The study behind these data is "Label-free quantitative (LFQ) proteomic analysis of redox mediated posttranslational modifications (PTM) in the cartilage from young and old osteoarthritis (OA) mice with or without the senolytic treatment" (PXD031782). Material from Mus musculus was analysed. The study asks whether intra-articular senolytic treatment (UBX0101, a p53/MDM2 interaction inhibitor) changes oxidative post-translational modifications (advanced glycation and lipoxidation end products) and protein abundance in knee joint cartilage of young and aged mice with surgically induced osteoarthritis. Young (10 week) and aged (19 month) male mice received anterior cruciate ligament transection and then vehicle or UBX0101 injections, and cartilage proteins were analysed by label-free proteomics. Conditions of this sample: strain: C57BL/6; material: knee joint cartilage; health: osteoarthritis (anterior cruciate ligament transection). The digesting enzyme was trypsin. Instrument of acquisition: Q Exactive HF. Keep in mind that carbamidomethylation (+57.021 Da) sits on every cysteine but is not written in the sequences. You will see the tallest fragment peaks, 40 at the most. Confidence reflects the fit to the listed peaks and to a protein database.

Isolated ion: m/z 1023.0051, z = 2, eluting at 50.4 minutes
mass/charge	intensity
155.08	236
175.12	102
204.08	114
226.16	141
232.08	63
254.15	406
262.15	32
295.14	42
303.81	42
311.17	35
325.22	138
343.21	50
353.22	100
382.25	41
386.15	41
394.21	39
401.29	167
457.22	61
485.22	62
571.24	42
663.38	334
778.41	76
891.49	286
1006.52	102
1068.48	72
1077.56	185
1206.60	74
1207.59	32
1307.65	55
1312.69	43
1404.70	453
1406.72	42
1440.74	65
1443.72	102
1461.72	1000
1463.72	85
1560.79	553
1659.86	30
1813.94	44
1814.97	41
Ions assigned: {"y1": 175.12, "y3": 401.29, "y5": 663.38, "y6": 778.41, "y7": 891.49, "y8": 1006.52, "y9": 1077.56, "y10": 1206.60, "y11": 1307.65, "y12": 1404.70, "y13": 1461.72, "y14": 1560.79, "y15": 1659.86, "y17": 1813.94, "b2": 232.08, "b4": 386.15, "b5": 485.22, "y13-H2O": 1443.72, "a2": 204.08, "a5": 457.22, "int PG": 155.08, "int PGV": 254.15, "int PGVV": 353.22}
Interpretation: CAPGVVGPTEADIDFDIIR
Est. probability: 99%
Also possible: none close
PTMs: only the fixed ones | Elemental formula: C89H141N23O30S | Theoretical neutral mass: 2043.9935 Da | Precursor error: +1.0 ppm | Share of listed intensity explained: 83% | Residues whose order the peaks leave open: C1-A2, P3-G4, F15-D16